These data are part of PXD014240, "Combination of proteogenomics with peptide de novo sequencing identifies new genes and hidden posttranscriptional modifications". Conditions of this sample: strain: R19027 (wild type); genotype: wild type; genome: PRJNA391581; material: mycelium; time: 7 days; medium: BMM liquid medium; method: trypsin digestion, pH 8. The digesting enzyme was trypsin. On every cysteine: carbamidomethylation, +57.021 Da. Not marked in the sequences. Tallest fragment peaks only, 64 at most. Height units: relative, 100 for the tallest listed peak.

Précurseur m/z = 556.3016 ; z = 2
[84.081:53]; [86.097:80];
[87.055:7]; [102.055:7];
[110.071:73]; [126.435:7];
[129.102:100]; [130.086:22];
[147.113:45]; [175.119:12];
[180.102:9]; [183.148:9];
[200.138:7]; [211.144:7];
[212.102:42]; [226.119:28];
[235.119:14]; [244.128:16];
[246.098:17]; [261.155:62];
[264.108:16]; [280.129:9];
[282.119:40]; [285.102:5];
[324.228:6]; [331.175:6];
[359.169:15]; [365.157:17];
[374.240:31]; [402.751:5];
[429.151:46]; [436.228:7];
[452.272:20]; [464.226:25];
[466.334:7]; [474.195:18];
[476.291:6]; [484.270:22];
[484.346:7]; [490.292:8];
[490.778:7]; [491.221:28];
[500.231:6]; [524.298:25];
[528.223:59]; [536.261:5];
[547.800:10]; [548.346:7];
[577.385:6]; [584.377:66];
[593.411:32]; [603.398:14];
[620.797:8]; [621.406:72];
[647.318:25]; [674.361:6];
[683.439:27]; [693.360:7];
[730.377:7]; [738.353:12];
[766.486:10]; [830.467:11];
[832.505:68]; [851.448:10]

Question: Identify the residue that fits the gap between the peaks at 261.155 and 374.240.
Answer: The two peaks differ by 113.085; this matches leucine or isoleucine (L/I), residue mass 113.084.

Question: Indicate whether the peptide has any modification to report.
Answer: Yes, it has oxidation on M4.

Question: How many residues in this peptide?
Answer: Its length is 10 residues.

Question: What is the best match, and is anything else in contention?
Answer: GSHM[Oxidation]VPILNK
ID confidence: 99%

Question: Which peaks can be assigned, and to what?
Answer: 84.081: imm K-NH3, 86.097: imm L/I, 87.055: imm N, 110.071: imm H, 129.102: y1-H2O, 130.086: y1-NH3, 147.113: y1, 183.148: int PI-CO, 211.144: int PI, 244.128: y2-NH3, 261.155: y2, 264.108: b3-H2O, 282.119: b3, 285.102: int HM[Oxidation], 324.228: int PIL, 365.157: b4-CH4SO, 374.240: y3, 429.151: b4, 452.272: y8-CH4SO 2+, 464.226: b5-CH4SO, 484.270: y8 2+, 500.231: a5, 524.298: p-CH4SO 2+, 528.223: b5, 584.377: y5, 674.361: b7-CH4SO, 683.439: y6, 738.353: b7, 766.486: y7-CH4SO, 830.467: y7, 851.448: b8